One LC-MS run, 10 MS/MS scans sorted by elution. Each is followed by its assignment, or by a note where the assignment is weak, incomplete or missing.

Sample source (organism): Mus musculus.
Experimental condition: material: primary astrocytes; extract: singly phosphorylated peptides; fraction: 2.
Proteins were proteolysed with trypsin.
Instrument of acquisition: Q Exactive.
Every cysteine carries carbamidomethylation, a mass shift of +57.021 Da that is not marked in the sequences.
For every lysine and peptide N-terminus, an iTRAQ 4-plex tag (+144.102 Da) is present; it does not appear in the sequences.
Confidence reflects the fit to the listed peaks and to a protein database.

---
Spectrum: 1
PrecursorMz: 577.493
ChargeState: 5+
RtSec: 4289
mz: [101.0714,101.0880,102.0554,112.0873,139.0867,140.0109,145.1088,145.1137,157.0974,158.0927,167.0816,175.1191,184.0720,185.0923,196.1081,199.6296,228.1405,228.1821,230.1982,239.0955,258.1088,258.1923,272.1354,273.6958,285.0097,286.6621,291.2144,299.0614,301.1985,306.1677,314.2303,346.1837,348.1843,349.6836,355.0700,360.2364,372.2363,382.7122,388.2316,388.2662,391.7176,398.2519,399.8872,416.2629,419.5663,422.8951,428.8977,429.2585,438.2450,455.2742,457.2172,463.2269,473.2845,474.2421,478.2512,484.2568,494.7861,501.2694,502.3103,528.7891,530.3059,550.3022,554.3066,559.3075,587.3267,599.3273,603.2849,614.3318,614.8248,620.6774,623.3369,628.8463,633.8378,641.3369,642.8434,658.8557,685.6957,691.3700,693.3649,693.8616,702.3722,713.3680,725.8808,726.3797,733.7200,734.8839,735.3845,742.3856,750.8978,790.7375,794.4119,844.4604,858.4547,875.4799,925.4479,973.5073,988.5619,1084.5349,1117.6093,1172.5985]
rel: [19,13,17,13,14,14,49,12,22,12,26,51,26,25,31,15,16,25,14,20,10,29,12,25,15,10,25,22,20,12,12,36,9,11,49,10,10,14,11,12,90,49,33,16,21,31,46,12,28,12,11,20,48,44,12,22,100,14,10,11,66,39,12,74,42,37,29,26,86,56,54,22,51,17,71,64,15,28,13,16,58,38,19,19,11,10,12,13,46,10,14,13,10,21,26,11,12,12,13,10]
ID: LGTGGGGS(ph)PDKSPSAQELKEQGNR as its M+1 isotope - 99%
Labelled peaks: 175.1191 y1, 346.1837 y3, 474.2421 y4, 603.2849 y5, 875.4799 y6, 438.2450 y6^2, 988.5619 y7, 494.7861 y7^2, 1117.6093 y8, 559.3075 y8^2, 623.3369 y9^2, 658.8557 y10^2, 702.3722 y11^2, 750.8978 y12^2, 794.4119 y13^2, 620.6774 y14^3, 691.3700 y16^3, 258.1923 b1, 416.2629 b3, 473.2845 b4, 530.3059 b5, 587.3267 b6, 158.0927 y1-NH3, 272.1354 y2-NH3, 457.2172 y4-NH3, 858.4547 y6-NH3, 550.3022 y8-H2O^2, 614.3318 y9-H2O^2, 614.8248 y9-NH3^2, 693.3649 y11-H2O^2, 693.8616 y11-NH3^2, 742.3856 y12-NH3^2, 398.2519 b3-H2O, 455.2742 b4-H2O, 713.3680 b8-H3PO4, 925.4479 b10-H3PO4, 599.3273 b11-H3PO4^2, 642.8434 b12-H3PO4^2, 734.8839 b14-H3PO4^2, 230.1982 a1, 388.2662 a3, 502.3103 a5, 157.0974 SP-CO internal, 167.0816 SP-H2O internal, 185.0923 SP internal, 258.1088 QE internal, 360.2364 KS internal, 388.2316 DK internal, 101.0714 Imm-Q, 102.0554 Imm-E, 112.0873 Imm-R-NH3, 145.1088 cleaved tag, 735.3845 b14-H3PO4^2+i

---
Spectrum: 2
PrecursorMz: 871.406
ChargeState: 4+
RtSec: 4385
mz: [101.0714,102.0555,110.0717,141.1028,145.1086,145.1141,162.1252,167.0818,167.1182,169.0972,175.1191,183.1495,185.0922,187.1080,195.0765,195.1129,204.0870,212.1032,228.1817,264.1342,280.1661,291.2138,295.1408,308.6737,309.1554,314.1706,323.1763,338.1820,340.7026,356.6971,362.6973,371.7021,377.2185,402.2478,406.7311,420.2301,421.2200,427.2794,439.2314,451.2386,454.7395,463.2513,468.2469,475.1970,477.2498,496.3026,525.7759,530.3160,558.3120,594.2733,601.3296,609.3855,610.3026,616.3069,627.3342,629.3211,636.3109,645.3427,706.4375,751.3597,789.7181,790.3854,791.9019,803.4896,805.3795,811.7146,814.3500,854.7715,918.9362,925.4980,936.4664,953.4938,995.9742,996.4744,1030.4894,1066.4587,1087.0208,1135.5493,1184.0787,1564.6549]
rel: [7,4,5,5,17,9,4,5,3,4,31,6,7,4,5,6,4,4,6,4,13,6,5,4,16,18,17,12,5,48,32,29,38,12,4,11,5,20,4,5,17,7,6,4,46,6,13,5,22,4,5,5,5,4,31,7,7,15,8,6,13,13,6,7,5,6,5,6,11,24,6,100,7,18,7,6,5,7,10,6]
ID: RQESPPNPPIS(ph)PGKPAN(deam)DTNSNNNM(ox)TYR as its M+1 isotope - 30% or RQESPPNPPIS(ph)PGKPANDTNSN(deam)NNM(ox)TYR as its M+1 isotope - 20% or RQESPPNPPIS(ph)PGKPANDTNSNNNM(ox)TYR as its M+2 isotope - 20% or RQESPPNPPIS(ph)PGKPANDTN(deam)SNNNM(ox)TYR as its M+1 isotope - 10%
The 1 Da shift has two readings: isotope or deamidation.
Labelled peaks, assuming the first: 175.1191 y1, 338.1820 y2, 439.2314 y3, 814.3500 y6, 558.3120 b3, 645.3427 b4, 323.1763 b4^2, 371.7021 b5^2, 420.2301 b6^2, 953.4938 b7, 477.2498 b7^2, 525.7759 b8^2, 421.2200 y3-H2O, 636.3109 y5-CH4SO, 1564.6549 y14-CH4SO, 627.3342 b4-H2O, 314.1706 b4-H2O^2, 362.6973 b5-H2O^2, 936.4664 b7-NH3, 468.2469 b7-H2O^2, 530.3160 a3, 925.4980 a7, 141.1028 PA-CO internal, 167.0818 SP-H2O internal, 167.1182 PP-CO internal, 169.0972 PA internal, 185.0922 SP internal, 195.1129 PP internal, 212.1032 PN internal, 309.1554 PPN internal, 427.2794 PGK internal, 475.1970 PPIS(ph) internal, 594.2733 S(ph)PGK internal, 101.0714 Imm-Q, 102.0555 Imm-E, 145.1086 cleaved tag

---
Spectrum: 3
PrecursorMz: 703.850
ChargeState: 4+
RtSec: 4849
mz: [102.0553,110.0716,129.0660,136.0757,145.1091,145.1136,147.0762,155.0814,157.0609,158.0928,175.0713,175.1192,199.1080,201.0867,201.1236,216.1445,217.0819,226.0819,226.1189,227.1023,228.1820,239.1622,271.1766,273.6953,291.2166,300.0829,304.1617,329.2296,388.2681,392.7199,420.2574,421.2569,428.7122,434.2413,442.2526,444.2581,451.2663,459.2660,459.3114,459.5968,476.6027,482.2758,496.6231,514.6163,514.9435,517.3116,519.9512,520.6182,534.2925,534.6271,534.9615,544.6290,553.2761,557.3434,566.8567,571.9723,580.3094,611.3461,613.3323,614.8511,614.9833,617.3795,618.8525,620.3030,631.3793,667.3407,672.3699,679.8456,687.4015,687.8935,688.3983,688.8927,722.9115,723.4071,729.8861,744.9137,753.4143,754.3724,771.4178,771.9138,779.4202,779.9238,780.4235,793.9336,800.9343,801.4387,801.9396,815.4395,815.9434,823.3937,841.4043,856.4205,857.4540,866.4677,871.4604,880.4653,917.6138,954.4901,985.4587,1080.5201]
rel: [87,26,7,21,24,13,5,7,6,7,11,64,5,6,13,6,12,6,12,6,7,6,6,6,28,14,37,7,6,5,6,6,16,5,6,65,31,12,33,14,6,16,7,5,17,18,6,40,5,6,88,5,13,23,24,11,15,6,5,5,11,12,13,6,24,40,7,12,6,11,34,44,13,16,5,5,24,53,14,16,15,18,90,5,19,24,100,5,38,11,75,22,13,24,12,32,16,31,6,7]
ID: LKKDSQENS(ph)DAELSSSEYIR as its M+1 isotope - 99%
Labelled peaks: 175.1192 y1, 451.2663 y3, 580.3094 y4, 667.3407 y5, 754.3724 y6, 841.4043 y7, 954.4901 y8, 917.6138 b4, 459.3114 b4^2, 566.8567 b6^2, 631.3793 b7^2, 421.2569 b7^3, 688.3983 b8^2, 459.2660 b8^3, 553.2761 b10^3, 158.0928 y1-NH3, 271.1766 y2-NH3, 434.2413 y3-NH3, 823.3937 y7-H2O, 722.9115 b9-H3PO4^2, 780.4235 b10-H3PO4^2, 815.9434 b11-H3PO4^2, 856.4205 b11-NH3^2, 880.4653 b12-H3PO4^2, 102.0553 Imm-E, 136.0757 Imm-Y, 145.1091 cleaved tag, 459.5968 b8^3+i, 723.4071 b9-H3PO4^2+i

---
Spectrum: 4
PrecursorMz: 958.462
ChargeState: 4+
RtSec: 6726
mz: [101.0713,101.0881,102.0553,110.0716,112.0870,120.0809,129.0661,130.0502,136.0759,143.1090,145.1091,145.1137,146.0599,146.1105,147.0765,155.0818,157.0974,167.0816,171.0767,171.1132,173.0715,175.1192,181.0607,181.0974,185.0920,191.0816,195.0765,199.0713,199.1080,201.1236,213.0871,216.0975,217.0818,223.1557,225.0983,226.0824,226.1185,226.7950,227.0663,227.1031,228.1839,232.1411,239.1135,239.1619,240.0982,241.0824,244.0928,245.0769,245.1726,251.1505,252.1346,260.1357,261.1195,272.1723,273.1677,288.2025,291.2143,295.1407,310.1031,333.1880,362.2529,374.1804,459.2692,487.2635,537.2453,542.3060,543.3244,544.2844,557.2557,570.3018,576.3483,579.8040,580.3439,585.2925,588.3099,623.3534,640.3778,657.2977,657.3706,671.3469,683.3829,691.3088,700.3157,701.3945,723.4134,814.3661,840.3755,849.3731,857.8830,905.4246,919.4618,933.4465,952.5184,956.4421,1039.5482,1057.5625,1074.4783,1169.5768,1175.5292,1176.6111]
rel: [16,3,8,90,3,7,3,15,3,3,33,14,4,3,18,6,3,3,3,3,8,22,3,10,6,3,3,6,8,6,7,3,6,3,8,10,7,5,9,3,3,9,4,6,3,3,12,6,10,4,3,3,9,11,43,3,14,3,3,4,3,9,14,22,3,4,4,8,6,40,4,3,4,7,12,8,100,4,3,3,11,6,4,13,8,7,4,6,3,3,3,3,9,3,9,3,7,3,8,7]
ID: QPTAEGSGSDTHSVESLTAQNLSLHSGTAT(ph)PPLTGR as its M+2 isotope - 85%
Labelled peaks: 175.1192 y1, 232.1411 y2, 333.1880 y3, 543.3244 y5, 640.3778 y6, 273.1677 b1, 542.3060 b4, 671.3469 b5, 1074.4783 b10, 1175.5292 b11, 700.3157 b13^2, 814.3661 b15^2, 857.8830 b16^2, 623.3534 y6-NH3, 723.4134 y7-H3PO4, 952.5184 y10-H3PO4, 1039.5482 y11-H3PO4, 1176.6111 y12-H3PO4, 691.3088 b13-H2O^2, 849.3731 b16-NH3^2, 905.4246 b17-H2O^2, 956.4421 b18-NH3^2, 245.1726 a1, 171.1132 PT-CO internal, 181.0974 PT-H2O internal, 199.0713 DT-H2O internal, 199.1080 PT internal, 201.1236 SL internal, 217.0818 DT internal, 223.1557 LH-CO internal, 225.0983 HS internal, 239.1135 TH internal, 251.1505 LH internal, 101.0713 Imm-Q, 102.0553 Imm-E, 110.0716 Imm-H, 112.0870 Imm-R-NH3, 145.1091 cleaved tag, 146.1105 cleaved tag+i

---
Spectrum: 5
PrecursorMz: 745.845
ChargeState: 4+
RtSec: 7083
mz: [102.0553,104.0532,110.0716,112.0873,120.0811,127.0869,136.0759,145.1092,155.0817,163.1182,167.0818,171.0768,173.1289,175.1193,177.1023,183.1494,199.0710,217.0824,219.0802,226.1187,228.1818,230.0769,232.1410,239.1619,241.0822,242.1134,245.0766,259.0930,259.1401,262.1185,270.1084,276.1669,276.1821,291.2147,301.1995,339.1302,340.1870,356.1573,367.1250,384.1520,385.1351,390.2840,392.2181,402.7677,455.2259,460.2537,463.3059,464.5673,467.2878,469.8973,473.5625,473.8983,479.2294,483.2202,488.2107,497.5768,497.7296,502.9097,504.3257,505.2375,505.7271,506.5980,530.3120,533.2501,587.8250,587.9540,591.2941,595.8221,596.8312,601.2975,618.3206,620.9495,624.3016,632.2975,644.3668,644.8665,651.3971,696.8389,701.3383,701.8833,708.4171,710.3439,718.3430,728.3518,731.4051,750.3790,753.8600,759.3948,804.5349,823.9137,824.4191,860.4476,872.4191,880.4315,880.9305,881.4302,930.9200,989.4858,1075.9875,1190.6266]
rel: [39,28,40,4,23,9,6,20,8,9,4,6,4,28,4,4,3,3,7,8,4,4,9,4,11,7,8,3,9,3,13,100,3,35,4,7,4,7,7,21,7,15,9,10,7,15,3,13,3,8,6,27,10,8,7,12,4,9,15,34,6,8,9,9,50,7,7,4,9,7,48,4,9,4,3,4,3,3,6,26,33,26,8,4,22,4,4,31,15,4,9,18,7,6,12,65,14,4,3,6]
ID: KKDEGS(ph)DIDDEDMEELLNDTR as its M+1 isotope - 99%
Labelled peaks: 175.1193 y1, 276.1669 y2, 505.2375 y4, 618.3206 y5, 731.4051 y6, 860.4476 y7, 989.4858 y8, 804.5349 b3, 402.7677 b3^2, 467.2878 b4^2, 259.1401 y2-NH3, 488.2107 y4-NH3, 601.2975 y5-NH3, 530.3120 b6-H3PO4^2, 587.8250 b7-H3PO4^2, 644.3668 b8-H3PO4^2, 701.8833 b9-H3PO4^2, 759.3948 b10-H3PO4^2, 823.9137 b11-H3PO4^2, 881.4302 b12-H3PO4^2, 1075.9875 b15-H3PO4^2, 199.0710 DT-H2O internal, 217.0824 DT internal, 230.0769 ND internal, 241.0822 EE-H2O internal, 245.0766 DE internal, 259.0930 EE internal, 102.0553 Imm-E, 104.0532 Imm-M, 112.0873 Imm-R-NH3, 145.1092 cleaved tag, 644.8665 b8-H3PO4^2+i, 824.4191 b11-H3PO4^2+i

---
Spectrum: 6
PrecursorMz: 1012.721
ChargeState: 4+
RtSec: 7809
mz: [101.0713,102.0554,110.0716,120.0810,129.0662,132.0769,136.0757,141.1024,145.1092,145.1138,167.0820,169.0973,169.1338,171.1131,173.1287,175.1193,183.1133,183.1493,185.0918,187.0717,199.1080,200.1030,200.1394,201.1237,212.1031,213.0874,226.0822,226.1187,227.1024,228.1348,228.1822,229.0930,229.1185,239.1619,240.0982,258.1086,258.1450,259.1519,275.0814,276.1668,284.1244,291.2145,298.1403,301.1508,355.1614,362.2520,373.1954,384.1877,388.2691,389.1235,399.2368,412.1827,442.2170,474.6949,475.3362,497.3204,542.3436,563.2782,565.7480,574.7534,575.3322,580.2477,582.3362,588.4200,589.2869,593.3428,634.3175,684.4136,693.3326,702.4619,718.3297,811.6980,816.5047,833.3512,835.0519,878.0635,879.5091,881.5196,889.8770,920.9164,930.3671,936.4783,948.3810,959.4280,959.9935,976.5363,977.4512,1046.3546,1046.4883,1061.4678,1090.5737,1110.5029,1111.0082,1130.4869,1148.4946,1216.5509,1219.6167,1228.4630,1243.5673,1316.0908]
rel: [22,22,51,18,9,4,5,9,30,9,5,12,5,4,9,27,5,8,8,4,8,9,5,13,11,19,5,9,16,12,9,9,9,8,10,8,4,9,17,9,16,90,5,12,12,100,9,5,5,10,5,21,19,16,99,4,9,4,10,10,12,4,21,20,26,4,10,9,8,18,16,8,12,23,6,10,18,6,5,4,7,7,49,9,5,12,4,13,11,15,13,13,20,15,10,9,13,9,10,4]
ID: NGGS(ph)FEDDLSLGAEANHLHEPDAQVENCNNILAK as its M+1 isotope - 98%
Labelled peaks: 291.2145 y1, 362.2520 y2, 475.3362 y3, 588.4200 y4, 702.4619 y5, 816.5047 y6, 976.5363 y7, 1090.5737 y8, 1219.6167 y9, 259.1519 b1, 373.1954 b3, 1046.3546 b8, 442.2170 b4-H3PO4, 589.2869 b5-H3PO4, 718.3297 b6-H3PO4, 833.3512 b7-H3PO4, 948.3810 b8-H3PO4, 1061.4678 b9-H3PO4, 1148.4946 b10-H3PO4, 1228.4630 b10-H2O, 920.9164 b17-H3PO4^2, 977.4512 b18-H3PO4^2, 1110.5029 b20-H3PO4^2, 1216.5509 b22-H3PO4^2, 1316.0908 b24-H3PO4^2, 129.0662 GA internal, 171.1131 LG internal, 173.1287 LS-CO internal, 183.1133 LS-H2O internal, 185.0918 PD-CO internal, 187.0717 DA internal, 199.1080 EP-CO internal, 200.1030 AQ internal, 200.1394 QV-CO internal, 201.1237 LS internal, 213.0874 PD internal, 227.1024 EP internal, 228.1348 QV internal, 229.0930 NN internal, 229.1185 DL internal, 240.0982 GAE-H2O internal, 258.1086 GAE internal, 258.1450 SLG internal, 275.0814 NC internal, 284.1244 PDA internal, 389.1235 NCN internal, 412.1827 PDAQ internal, 101.0713 Imm-Q, 102.0554 Imm-E, 110.0716 Imm-H, 120.0810 Imm-F, 145.1092 cleaved tag, 1111.0082 b20-H3PO4^2+i

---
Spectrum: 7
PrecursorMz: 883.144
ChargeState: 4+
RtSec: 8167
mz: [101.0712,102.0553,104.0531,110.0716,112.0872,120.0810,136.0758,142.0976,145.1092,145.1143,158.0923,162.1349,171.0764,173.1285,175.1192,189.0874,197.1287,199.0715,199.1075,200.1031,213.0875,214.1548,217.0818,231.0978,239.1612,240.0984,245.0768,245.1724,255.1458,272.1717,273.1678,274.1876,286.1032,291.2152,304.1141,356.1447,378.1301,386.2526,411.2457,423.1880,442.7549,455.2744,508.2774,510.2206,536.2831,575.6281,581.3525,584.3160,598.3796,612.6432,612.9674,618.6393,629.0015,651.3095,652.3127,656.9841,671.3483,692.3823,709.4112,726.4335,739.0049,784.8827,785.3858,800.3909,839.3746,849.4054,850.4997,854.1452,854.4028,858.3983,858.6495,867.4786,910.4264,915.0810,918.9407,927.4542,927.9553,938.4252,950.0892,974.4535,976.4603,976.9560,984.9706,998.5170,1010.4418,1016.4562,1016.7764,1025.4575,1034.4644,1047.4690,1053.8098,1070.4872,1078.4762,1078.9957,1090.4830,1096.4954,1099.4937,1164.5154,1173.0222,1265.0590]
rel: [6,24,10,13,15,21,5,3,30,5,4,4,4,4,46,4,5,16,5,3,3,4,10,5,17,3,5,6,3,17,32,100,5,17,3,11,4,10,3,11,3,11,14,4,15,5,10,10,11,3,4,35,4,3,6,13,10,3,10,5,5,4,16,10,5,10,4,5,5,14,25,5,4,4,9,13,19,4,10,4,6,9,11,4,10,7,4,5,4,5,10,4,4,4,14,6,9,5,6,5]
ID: QLS(ph)ESESSLEMDDERYFNEMSAQGLRPR as its M+1 isotope - 75% or QLSES(ph)ESSLEMDDERYFNEMSAQGLRPR as its M+1 isotope - 15%
The fragments leave the site open.
Labelled peaks, assuming the first: 175.1192 y1, 272.1717 y2, 598.3796 y5, 726.4335 y6, 442.7549 y8^2, 508.2774 y9^2, 784.8827 y13^2, 575.6281 y14^3, 927.4542 y15^2, 618.6393 y15^3, 984.9706 y16^2, 656.9841 y16^3, 739.0049 y18^3, 273.1678 b1, 386.2526 b2, 158.0923 y1-NH3, 255.1458 y2-NH3, 411.2457 y3-NH3, 581.3525 y5-NH3, 709.4112 y6-NH3, 867.4786 y8-NH3, 998.5170 y9-NH3, 918.9407 y15-NH3^2, 976.4603 y16-NH3^2, 1099.4937 y18-NH3^2, 455.2744 b3-H3PO4, 584.3160 b4-H3PO4, 671.3483 b5-H3PO4, 800.3909 b6-H3PO4, 974.4535 b8-H3PO4, 245.1724 a1, 858.3983 p-H3PO4^4, 286.1032 SES-H2O internal, 304.1141 SES internal, 101.0712 Imm-Q, 102.0553 Imm-E, 104.0531 Imm-M, 112.0872 Imm-R-NH3, 120.0810 Imm-F, 136.0758 Imm-Y, 145.1092 cleaved tag, 785.3858 y13^2+i, 858.6495 p-H3PO4^4+i, 927.9553 y15^2+i, 976.9560 y16-NH3^2+i

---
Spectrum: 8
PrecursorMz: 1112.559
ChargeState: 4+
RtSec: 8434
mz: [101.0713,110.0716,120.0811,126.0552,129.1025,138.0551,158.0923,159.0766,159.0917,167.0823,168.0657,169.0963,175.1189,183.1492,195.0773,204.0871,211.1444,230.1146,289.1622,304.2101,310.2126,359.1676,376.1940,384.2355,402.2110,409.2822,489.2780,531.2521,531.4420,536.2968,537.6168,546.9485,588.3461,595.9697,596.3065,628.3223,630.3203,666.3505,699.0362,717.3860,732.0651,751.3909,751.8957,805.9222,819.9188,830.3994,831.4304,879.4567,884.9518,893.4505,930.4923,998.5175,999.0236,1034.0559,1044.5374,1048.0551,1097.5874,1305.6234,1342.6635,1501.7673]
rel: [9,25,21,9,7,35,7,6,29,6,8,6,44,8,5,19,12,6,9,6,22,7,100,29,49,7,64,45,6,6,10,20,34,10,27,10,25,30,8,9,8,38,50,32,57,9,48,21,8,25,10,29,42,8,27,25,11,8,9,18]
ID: AADEVAEGKLNDHFPLVVWQTGSGTQTNM(ox)NVNEVISNR as its M+2 isotope - 90%
Labelled peaks: 175.1189 y1, 289.1622 y2, 376.1940 y3, 489.2780 y4, 588.3461 y5, 717.3860 y6, 831.4304 y7, 930.4923 y8, 1044.5374 y9, 1305.6234 y11, 402.2110 b3, 531.2521 b4, 630.3203 b5, 830.3994 b7, 1501.7673 b12, 751.3909 b12^2, 819.9188 b13^2, 546.9485 b13^3, 893.4505 b14^2, 595.9697 b14^3, 628.3223 b15^3, 998.5175 b16^2, 1048.0551 b17^2, 699.0362 b17^3, 1097.5874 b18^2, 732.0651 b18^3, 158.0923 y1-NH3, 359.1676 y3-NH3, 1342.6635 y12-CH4SO, 159.0766 TG internal, 183.1492 PL-CO internal, 211.1444 PL internal, 230.1146 QT internal, 310.2126 PLV internal, 409.2822 PLVV internal, 101.0713 Imm-Q, 110.0716 Imm-H, 120.0811 Imm-F, 159.0917 Imm-W, 596.3065 b14^3+i, 751.8957 b12^2+i, 999.0236 b16^2+i

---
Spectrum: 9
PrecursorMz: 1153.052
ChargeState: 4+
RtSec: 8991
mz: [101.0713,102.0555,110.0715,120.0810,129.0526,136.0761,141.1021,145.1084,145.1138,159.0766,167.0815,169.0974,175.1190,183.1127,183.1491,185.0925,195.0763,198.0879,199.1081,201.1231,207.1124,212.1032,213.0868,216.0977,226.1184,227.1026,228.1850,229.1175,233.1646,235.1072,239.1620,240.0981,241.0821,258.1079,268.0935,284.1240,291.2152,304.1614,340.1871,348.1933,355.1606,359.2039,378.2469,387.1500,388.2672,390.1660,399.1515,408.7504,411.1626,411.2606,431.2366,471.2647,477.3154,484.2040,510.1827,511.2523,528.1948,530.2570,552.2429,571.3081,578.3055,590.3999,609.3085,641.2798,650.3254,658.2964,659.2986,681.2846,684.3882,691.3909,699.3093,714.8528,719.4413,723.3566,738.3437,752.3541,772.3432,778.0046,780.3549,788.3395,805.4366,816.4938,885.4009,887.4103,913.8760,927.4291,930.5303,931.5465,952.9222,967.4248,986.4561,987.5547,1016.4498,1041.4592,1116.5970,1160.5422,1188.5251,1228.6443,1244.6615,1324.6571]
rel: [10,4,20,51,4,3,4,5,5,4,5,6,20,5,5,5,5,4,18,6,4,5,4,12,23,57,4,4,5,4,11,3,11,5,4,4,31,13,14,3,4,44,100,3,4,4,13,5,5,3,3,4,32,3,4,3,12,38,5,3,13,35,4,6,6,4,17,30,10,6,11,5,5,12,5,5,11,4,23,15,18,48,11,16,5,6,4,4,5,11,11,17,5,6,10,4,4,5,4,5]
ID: NRSSIHTFM(ox)T(ph)QPEYPADDELSQSFLDIQEGNPELVSK as its M+2 isotope - 35% or NRSSIHT(ph)FM(ox)TQPEYPADDELSQSFLDIQEGNPELVSK as its M+2 isotope - 25% or NRSS(ph)IHTFM(ox)TQPEYPADDELSQSFLDIQEGNPELVSK as its M+2 isotope - 20% or NRS(ph)SIHTFM(ox)TQPEYPADDELSQSFLDIQEGNPELVSK as its M+2 isotope - 5%
The fragments leave the site open.
Labelled peaks, assuming the first: 291.2152 y1, 378.2469 y2, 477.3154 y3, 239.1620 y3^2, 590.3999 y4, 719.4413 y5, 816.4938 y6, 408.7504 y6^2, 930.5303 y7, 987.5547 y8, 1116.5970 y9, 1244.6615 y10, 772.3432 b11^2, 885.4009 b13^2, 571.3081 b4-H2O, 684.3882 b5-H2O, 699.3093 b10-H2O^2, 723.3566 b11-H3PO4^2, 284.1240 PAD internal, 340.1871 PEL internal, 348.1933 SFL internal, 355.1606 QPE internal, 390.1660 PEY internal, 399.1515 PADD internal, 528.1948 PADDE internal, 641.2798 PADDEL internal, 101.0713 Imm-Q, 102.0555 Imm-E, 110.0715 Imm-H, 120.0810 Imm-F, 136.0761 Imm-Y, 145.1084 cleaved tag

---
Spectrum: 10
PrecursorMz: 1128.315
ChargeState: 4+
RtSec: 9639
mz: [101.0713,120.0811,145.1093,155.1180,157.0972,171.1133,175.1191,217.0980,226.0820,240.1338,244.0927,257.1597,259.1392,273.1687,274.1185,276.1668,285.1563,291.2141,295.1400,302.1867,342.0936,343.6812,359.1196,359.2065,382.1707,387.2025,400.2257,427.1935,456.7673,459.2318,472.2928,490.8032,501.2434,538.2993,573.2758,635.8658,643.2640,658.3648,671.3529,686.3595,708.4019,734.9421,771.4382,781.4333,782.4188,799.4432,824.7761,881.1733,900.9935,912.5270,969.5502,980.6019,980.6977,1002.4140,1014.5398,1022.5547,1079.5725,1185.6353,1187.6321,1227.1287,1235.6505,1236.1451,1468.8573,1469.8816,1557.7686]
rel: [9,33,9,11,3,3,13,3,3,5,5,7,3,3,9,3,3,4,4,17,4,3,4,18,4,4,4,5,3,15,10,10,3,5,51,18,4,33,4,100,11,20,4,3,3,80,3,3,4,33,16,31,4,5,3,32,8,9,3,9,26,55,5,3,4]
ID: QGENLILGFS(ph)IGGGIDQDPSQNPFSEDKTDKGIYVTR as its M+2 isotope - 75% or QGENLILGFS(ph)IGGGIDQDPSQ(deam)NPFSEDKTDKGIYVTR as its M+1 isotope - 5%
The 1 Da shift has two readings: isotope or deamidation.
Labelled peaks, assuming the first: 175.1191 y1, 276.1668 y2, 538.2993 y4, 708.4019 y6, 980.6019 y7, 490.8032 y7^2, 734.9421 y10^2, 1022.5547 y15^2, 1079.5725 y16^2, 1235.6505 y19^2, 273.1687 b1, 459.2318 b3, 573.2758 b4, 686.3595 b5, 799.4432 b6, 912.5270 b7, 969.5502 b8, 259.1392 y2-NH3, 1227.1287 y19-NH3^2, 781.4333 b6-H2O, 782.4188 b6-NH3, 1185.6353 b10-H3PO4, 658.3648 a5, 171.1133 LG internal, 226.0820 EN-H2O internal, 244.0927 EN internal, 285.1563 IGGG internal, 359.1196 DQD internal, 427.1935 PSQN internal, 101.0713 Imm-Q, 120.0811 Imm-F, 145.1093 cleaved tag, 1236.1451 y19^2+i